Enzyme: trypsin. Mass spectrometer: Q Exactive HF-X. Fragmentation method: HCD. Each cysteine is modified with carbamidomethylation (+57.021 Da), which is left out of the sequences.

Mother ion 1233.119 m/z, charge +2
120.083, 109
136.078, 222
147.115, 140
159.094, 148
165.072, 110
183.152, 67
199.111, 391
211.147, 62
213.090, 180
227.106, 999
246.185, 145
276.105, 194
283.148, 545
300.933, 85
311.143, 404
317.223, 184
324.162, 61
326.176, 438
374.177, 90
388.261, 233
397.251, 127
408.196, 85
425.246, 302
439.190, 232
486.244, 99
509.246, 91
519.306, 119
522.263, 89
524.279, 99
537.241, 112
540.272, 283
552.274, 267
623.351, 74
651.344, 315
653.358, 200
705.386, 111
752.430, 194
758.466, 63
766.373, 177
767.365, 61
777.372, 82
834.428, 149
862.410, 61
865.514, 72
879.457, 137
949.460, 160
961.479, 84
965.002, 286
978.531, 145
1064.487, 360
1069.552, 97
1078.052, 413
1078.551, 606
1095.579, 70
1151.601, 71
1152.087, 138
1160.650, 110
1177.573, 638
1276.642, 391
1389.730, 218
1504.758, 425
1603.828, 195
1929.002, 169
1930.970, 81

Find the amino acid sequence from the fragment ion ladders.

Precursor m/z 1233.119, charge 2+, neutral mass 2464.223 Da.

y series, read from the C-terminus, beginning at water plus a proton (19.018):
y1 147.115: +128.097 = K
y2 246.185: +99.070 = V
y3 317.223: +71.038 = A
y4 388.261: +71.038 = A
y5 519.306: +131.045 = M
y6 705.386: +186.080 = W
y7 834.428: +129.042 = E
y8 949.460: +115.032 = D
y9 1064.487: +115.027 = D
y10 1177.573: +113.086 = L/I
y11 1276.642: +99.069 = V
y12 1389.730: +113.088 = L/I
y13 1504.758: +115.028 = D
y14 1603.828: +99.070 = V
y ion 1929.002: +325.174 = an unassigned stretch
Last y ion to whole peptide (MH+): 536.23 = an unassigned stretch

b series, N-terminal residue first, counted from a proton (1.007):
b2 311.143: +310.136 = tentatively F + Y, order unknown
b3 408.196: +97.053 = P
b4 537.241: +129.045 = E
b ion 862.410: +325.169 = an unassigned stretch
b ion 961.479: +99.069 = V

Together the steps give [310.136 Da]PE[325.169 Da]VDLVLDDEWMAAVK, with each open stretch written as its mass. L = Leu or Ile.

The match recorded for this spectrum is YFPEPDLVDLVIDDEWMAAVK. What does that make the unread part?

- YF: calculated 310.132, observed 310.136
- PDL: calculated 325.164, observed 325.169
The peptide's calculated mass is 2464.187 Da.

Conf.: 99%
Annotation: PE internal = 227.106; y10 = 1177.573; y19++ 13C = 1078.551; a2 = 283.148; PDL internal = 326.176; y13 = 1504.758; y19++ = 1078.052; b2 = 311.143; PE-CO internal = 199.111; y11 = 1276.642; y9 = 1064.487; PEPDLV internal = 651.344; PDLV internal = 425.246; y17++ = 965.002; PDLVD internal = 540.272; PEPDL internal = 552.274; y4 = 388.261; PEPD internal = 439.190; immonium Y = 136.078; y12 = 1389.730; PDLVDL internal = 653.358; y14 = 1603.828; y3 = 317.223; PD internal = 213.090; y17 = 1929.002; y8 = 949.460; y7 = 834.428; immonium W = 159.094; y2 = 246.185; y1 = 147.115; y5 = 519.306; b4 = 537.241; y6 = 705.386; immonium F = 120.083; a4 = 509.246; FPE internal = 374.177; b3 = 408.196; b8 = 961.479; b7 = 862.410; PEP internal = 324.162